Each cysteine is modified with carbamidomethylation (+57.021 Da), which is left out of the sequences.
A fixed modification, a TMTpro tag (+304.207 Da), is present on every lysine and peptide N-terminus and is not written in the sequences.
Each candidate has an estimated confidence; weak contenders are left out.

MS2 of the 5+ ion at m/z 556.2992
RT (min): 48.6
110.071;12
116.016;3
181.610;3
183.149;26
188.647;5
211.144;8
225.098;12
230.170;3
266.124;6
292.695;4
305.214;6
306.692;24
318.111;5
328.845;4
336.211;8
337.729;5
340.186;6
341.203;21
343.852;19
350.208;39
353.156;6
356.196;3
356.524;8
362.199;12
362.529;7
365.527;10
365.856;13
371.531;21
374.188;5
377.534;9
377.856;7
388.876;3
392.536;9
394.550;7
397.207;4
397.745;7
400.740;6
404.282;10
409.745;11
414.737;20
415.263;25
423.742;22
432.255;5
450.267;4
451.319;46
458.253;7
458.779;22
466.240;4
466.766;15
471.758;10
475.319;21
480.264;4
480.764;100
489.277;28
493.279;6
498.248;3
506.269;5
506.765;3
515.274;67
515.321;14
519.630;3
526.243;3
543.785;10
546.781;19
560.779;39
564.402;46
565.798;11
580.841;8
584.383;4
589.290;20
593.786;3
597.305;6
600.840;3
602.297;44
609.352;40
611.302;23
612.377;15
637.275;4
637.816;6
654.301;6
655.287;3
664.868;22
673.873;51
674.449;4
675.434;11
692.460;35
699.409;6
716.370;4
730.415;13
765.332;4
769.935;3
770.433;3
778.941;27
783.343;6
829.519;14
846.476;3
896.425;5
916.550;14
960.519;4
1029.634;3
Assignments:
* 480.764 = b6^2
* 673.873 = y9^2
* 451.319 = y1
* 564.402 = y2
* 602.297 = b8-18^2
* 609.352 = y8^2
* 560.779 = b7^2
* 350.208 = b4^2
* 692.460 = y3
* 778.941 = y11^2
* 183.149 = internal-PI-28
* 415.263 = y4^2
* 306.692 = b3^2
* 611.302 = b8^2
* 664.868 = y9-18^2
* 423.742 = b5^2
* 458.779 = y5^2
* 475.319 = b2
* 341.203 = b4-18^2
* 414.737 = b5-18^2
* 612.377 = b3
* 829.519 = y4
* 916.550 = y5
* 515.321 = y6^2
* 730.415 = y10^2
* 110.071 = imm. H
* 225.098 = internal-HS
* 675.434 = y3-17
* 471.758 = b6-18^2
* 404.282 = b1
* 580.841 = y7^2
* 211.144 = internal-PI
* 699.409 = b4
* 353.156 = internal-SHQ
* 305.214 = cleaved tag
* 266.124 = internal-HQ
* 340.186 = internal-PIE
* 318.111 = internal-EGM
* 960.519 = b6
* 466.240 = internal-LSHQ
* 674.449 = y3-18
* 397.207 = internal-PIEG
* 584.383 = a3
* 450.267 = y5-17^2
* 716.370 = b10^2
* 846.476 = b5
* 519.630 = y11^3
* 770.433 = y11-17^2
* 1029.634 = y6
* 600.840 = y8-17^2
* 769.935 = y11-18^2
Proposed sequence: VAHSFNCTPIEGMLSHQLK (confident, 99%)
Chemical formula: C110[13C]14H199N29[15N]4O34S2; Monoisotopic mass: 2776.4650 Da; Explained intensity: 67%; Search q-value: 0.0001; Protein match: Proliferation-associated protein 2G4 (PA2G4, Q9UQ80); Location: 173-191; Organism: Homo sapiens; Measured neutral mass: 2776.460 Da

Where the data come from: This sample is of Homo sapiens origin. The sample was digested using trypsin. Precursors were fragmented using HCD; instrument: Orbitrap Eclipse.